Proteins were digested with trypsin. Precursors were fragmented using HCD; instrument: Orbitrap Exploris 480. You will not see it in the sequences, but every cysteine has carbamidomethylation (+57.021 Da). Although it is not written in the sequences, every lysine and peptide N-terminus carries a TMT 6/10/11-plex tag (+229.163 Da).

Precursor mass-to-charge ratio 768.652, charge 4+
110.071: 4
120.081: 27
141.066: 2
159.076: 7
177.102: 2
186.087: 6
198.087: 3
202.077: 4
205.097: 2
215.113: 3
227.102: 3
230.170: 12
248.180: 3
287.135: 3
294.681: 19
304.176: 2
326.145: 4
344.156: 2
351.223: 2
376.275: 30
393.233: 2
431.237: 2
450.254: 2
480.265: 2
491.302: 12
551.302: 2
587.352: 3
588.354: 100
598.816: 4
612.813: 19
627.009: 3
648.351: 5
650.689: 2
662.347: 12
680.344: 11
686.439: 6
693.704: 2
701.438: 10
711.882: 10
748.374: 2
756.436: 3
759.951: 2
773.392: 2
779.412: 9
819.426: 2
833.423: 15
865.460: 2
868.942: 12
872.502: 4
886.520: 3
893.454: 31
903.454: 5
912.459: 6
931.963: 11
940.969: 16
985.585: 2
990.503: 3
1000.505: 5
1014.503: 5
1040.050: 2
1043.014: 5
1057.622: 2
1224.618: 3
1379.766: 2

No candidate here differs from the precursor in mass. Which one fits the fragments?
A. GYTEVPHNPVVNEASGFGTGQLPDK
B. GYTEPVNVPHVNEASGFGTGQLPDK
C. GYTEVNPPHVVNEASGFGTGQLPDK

GYTEVNPPHVVNEASGFGTGQLPDK, option C. Match counts for b and y ions: 21 for A, 19 for B and 23 for C.

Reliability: 0.99
Identified fragments: {"588.354": "y3", "893.454": "b6", "376.275": "y1", "120.081": "imm. F", "294.681": "y3²⁺", "612.813": "b9²⁺", "940.969": "b16²⁺", "833.423": "b13²⁺", "662.347": "b10²⁺", "491.302": "y2", "230.170": "cleaved tag", "868.942": "b14²⁺", "931.963": "b16-H2O²⁺", "680.344": "b4", "701.438": "y4", "711.882": "b11²⁺", "779.412": "b5", "159.076": "internal AS", "912.459": "b15²⁺", "186.087": "internal GQ", "1014.503": "b17²⁺", "1043.014": "b18²⁺", "903.454": "b15-H2O²⁺", "110.071": "imm. H", "287.135": "internal TGQ", "886.520": "y6", "990.503": "b7", "1224.618": "b9", "177.102": "internal GF-CO", "141.066": "internal AS-H2O", "431.237": "internal PPHV", "205.097": "internal GF", "865.460": "a6", "551.302": "b3", "351.223": "y4²⁺", "344.156": "internal GTGQ", "450.254": "b2"}